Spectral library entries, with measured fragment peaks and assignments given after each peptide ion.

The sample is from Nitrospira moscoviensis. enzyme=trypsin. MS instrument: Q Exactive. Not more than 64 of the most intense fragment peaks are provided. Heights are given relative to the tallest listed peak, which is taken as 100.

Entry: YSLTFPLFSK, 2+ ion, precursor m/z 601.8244
84.081 = 6 "Imm-K-17"
86.097 = 90 "Imm-L/I"
101.071 = 3
110.071 = 6
115.086 = 3
120.080 = 25 "Imm-F"
129.102 = 8 "y1-18"
130.064 = 3
136.075 = 100 "Imm-Y"
143.117 = 8
147.112 = 7 "y1"
155.081 = 5
159.090 = 3
169.133 = 3
171.112 = 4
173.128 = 6 "internal SL-28"
175.119 = 8
178.085 = 12
183.148 = 8 "internal PL-28"
185.164 = 4
187.143 = 4 "internal LT-28"
197.127 = 4 "internal LT-18"
201.123 = 6 "internal SL"
205.097 = 4
211.143 = 19 "internal PL"
213.159 = 4
215.138 = 6 "internal LT"
221.127 = 3 "internal TF-28"
223.107 = 30 "a2"
233.091 = 12 "b2-18"
234.144 = 9 "y2"
239.174 = 3
245.127 = 4 "internal FP"
249.123 = 4 "internal TF"
251.101 = 18 "b2"
270.180 = 3
272.169 = 6
284.160 = 5
284.195 = 8
346.174 = 6 "b3-18"
358.212 = 14 "internal FPL"
363.202 = 3 "y3-18"
381.212 = 15 "y3"
383.265 = 3
427.231 = 4
445.239 = 4 "internal PLFS"
447.222 = 3 "b4-18"
459.247 = 6
477.281 = 3
494.293 = 3 "y4"
505.276 = 4 "internal FPLF"
558.305 = 3
573.336 = 3 "y5-18"
591.347 = 42 "y5"
655.338 = 4
695.365 = 4
738.414 = 11 "y6"
794.429 = 5
839.464 = 13 "y7"
909.464 = 4
952.534 = 5
1039.553 = 3
1040.572 = 3
1086.399 = 3
Reliability: confident, 99%

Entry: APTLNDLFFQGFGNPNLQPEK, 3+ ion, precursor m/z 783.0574
165.101 = 9
170.059 = 8
173.128 = 40
175.118 = 28
177.101 = 13
186.087 = 8
199.107 = 17
201.123 = 10
205.097 = 12
212.102 = 40
217.133 = 10
226.117 = 9
227.101 = 18
258.144 = 11 "y2-18"
270.144 = 10 "b3"
276.130 = 16
276.156 = 7 "y2"
294.180 = 8
316.129 = 8
325.185 = 28 "internal PNL"
333.154 = 10 "internal FQG"
342.212 = 13
343.160 = 13 "internal LND"
359.171 = 8
373.207 = 100 "y3"
413.225 = 22 "y7(2+)"
416.192 = 8 "internal FGNP"
426.232 = 13 "internal PTLN"
436.218 = 9
442.275 = 16
453.245 = 33 "internal PNLQ"
483.254 = 10 "y4-18"
484.239 = 19 "y4-17"
486.302 = 62
496.250 = 8
524.281 = 7
541.256 = 20 "internal PTLND"
567.288 = 7
594.289 = 7 "b6-18"
604.322 = 9
612.299 = 14 "b6"
614.347 = 11 "y5"
636.357 = 7
688.372 = 10
708.354 = 9 "b7-17"
725.383 = 15 "b7"
725.835 = 13
726.365 = 8
728.391 = 7 "y6"
819.403 = 13
825.443 = 56 "y7"
849.399 = 7
854.440 = 8 "b8-18"
855.433 = 14 "b8-17"
866.447 = 7
872.450 = 22 "b8"
887.369 = 7
939.484 = 9 "y8"
953.482 = 8
996.496 = 27 "y9"
1050.530 = 32
1054.539 = 7
1055.536 = 7
1200.592 = 14 "y11"
Reliability: confident, 99%

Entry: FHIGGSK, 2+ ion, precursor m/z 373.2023
70.066 = 12
72.081 = 10
72.462 = 4
72.466 = 4
72.535 = 7
73.047 = 23
74.061 = 3
75.044 = 3
84.081 = 31 "Imm-K-17"
86.097 = 16 "Imm-L/I"
91.058 = 100
92.056 = 10
92.062 = 3
93.055 = 8
101.060 = 4
110.071 = 32 "Imm-H"
111.044 = 5
112.087 = 3
117.586 = 3
120.080 = 30 "Imm-F"
129.054 = 10
129.102 = 26 "y1-18"
130.086 = 17 "y1-17"
131.082 = 4
138.066 = 3
147.065 = 7
147.112 = 21 "y1"
166.061 = 19
167.054 = 4
175.118 = 6
199.106 = 2
199.180 = 3
209.037 = 3
212.117 = 8
216.135 = 4 "y2-18"
223.154 = 12
234.144 = 8 "y2"
249.624 = 3
251.149 = 10
257.139 = 15 "a2"
260.197 = 4
268.107 = 14
268.977 = 5
270.975 = 4
285.008 = 41
285.133 = 46 "b2"
285.165 = 2
287.006 = 27
291.165 = 5 "y3"
299.668 = 37 "y6(2+)"
303.019 = 8
304.018 = 4
305.015 = 5
318.092 = 3
329.191 = 4
330.177 = 3 "y4-18"
348.187 = 23 "y4"
355.069 = 67
357.066 = 18
361.185 = 3
398.216 = 6 "b3"
443.259 = 3 "y5-18"
461.268 = 24 "y5"
595.289 = 3
Reliability: confident, 99%